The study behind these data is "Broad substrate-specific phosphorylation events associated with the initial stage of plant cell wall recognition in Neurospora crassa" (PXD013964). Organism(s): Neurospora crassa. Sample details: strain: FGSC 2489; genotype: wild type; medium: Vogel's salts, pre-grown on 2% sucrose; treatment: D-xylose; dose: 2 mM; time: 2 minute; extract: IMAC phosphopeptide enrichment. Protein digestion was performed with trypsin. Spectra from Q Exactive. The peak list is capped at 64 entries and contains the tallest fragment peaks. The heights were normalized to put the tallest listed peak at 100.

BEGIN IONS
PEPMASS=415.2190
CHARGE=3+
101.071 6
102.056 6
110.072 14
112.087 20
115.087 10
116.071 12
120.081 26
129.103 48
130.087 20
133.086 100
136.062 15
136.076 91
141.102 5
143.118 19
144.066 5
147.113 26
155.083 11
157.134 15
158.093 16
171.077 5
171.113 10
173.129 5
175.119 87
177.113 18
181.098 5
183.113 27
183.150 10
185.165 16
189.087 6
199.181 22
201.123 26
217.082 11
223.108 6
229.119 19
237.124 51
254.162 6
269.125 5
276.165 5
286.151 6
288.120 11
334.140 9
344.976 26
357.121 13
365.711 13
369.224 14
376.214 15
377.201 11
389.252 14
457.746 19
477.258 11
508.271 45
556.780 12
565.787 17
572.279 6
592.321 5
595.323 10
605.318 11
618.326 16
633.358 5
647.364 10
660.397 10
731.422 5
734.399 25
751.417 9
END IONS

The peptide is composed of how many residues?
Residue count: 10.

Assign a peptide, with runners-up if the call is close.
LDTYSAVYRR
Posterior probability: 99%

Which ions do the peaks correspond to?
175.119	y1
751.417	y6
376.214	y6++
457.746	y7++
508.271	y8++
565.787	y9++
229.119	b2
158.093	y1-NH3
477.258	y3-NH3
647.364	y5-NH3
734.399	y6-NH3
556.780	y9-H2O++
201.123	a2
112.087	Imm-R-NH3
136.076	Imm-Y

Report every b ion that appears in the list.
b2.